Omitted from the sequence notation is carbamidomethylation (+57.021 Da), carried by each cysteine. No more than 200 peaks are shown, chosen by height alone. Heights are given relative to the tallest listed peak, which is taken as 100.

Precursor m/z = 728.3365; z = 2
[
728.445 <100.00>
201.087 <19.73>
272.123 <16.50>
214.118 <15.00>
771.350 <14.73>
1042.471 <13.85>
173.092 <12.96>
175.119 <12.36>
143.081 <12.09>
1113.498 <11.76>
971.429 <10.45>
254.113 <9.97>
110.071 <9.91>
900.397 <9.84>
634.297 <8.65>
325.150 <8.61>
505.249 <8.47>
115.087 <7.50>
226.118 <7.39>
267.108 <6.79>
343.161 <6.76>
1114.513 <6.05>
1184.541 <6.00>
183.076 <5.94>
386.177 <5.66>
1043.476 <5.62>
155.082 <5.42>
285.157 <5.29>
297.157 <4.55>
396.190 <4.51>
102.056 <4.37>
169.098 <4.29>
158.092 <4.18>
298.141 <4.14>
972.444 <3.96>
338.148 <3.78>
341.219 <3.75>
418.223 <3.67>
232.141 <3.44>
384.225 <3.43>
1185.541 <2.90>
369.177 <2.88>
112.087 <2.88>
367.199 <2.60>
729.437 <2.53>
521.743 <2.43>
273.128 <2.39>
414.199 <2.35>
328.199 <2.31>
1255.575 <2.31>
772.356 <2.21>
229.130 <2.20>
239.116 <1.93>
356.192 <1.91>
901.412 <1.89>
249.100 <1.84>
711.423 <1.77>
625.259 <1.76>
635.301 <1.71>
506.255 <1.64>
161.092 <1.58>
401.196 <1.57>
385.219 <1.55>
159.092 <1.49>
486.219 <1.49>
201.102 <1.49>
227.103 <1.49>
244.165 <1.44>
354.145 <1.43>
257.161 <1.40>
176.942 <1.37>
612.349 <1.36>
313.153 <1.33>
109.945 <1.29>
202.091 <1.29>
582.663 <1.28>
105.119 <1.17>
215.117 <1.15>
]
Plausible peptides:
- EAAAAAAEHESWGR [confident]
PTMs: none; Theoretical neutral mass: 1454.6539 Da; Precursor error: +3.2 ppm; Share of listed intensity explained: 61%; Bonds covered: 12 of 13; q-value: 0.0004; Protein match: Flagellar associated protein (CHLRE_14g614850v5, A0A2K3CXH6); Location: 1956-1969; Neutral mass: 1454.658 Da; Order not fixed by the main ion series: E1-A2
Peak identities: 175.12 (y1+) | 232.14 (y2+) | 418.22 (y3+) | 505.25 (y4+) | 634.30 (y5+) | 771.35 (y6+) | 900.40 (y7+) | 971.43 (y8+) | 486.22 (y8++) | 1042.47 (y9+) | 521.74 (y9++) | 1113.50 (y10+) | 1184.54 (y11+) | 1255.58 (y12+) | 201.09 (b2+) | 272.12 (b3+) | 343.16 (b4+) | 414.20 (b5+) | 158.09 (y1-NH3+) | 215.12 (y2-NH3+) | 401.20 (y3-NH3+) | 183.08 (b2-H2O+) | 254.11 (b3-H2O+) | 325.15 (b4-H2O+) | 396.19 (b5-H2O+) | 102.06 (a1+) | 173.09 (a2+) | 115.09 (internal-AA-CO) | 143.08 (internal-AA) | 214.12 (internal-AAA) | 239.12 (internal-EH-CO) | 249.10 (internal-EH-H2O) | 267.11 (internal-EH) | 285.16 (internal-AAAA) | 338.15 (internal-AEH) | 110.07 (imm H) | 112.09 (imm R-NH3) | 159.09 (imm W) | 202.09 (b2+ iso1) | 273.13 (b3+ iso1) | 506.26 (y4+ iso1) | 635.30 (y5+ iso1) | 772.36 (y6+ iso1) | 1043.48 (y9+ iso1) | 1185.54 (y11+ iso1)

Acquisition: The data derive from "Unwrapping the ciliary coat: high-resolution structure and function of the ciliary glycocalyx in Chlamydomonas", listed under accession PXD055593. The sample originates from Chlamydomonas reinhardtii. The sample: strain: M32; genotype: wild type; material: isolated cilia. The proteins had been digested by trypsin. Instrument and fragmentation method: Q Exactive HF, HCD.